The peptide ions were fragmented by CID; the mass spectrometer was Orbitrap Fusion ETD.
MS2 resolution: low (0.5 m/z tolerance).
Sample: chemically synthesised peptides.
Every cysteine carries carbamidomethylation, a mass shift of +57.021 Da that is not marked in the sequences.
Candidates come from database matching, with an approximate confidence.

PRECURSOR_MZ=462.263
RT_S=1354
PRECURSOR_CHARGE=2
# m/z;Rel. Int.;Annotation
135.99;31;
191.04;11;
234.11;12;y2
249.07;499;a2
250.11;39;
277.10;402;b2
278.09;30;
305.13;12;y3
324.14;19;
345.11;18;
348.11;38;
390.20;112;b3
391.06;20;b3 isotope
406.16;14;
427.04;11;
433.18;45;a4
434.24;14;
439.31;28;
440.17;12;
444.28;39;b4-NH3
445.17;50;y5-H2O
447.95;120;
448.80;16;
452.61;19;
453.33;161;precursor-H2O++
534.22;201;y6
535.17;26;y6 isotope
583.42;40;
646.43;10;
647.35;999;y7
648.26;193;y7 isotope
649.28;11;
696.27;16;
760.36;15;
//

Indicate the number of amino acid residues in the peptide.
Its length is 9 residues.

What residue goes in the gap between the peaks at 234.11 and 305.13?
Subtraction gives 71.02, which matches the residue mass of alanine (A) (71.04).

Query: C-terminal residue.
It is lysine (K).

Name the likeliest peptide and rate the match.
  YIIAGTASK - very strong

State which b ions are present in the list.
b2 and b3.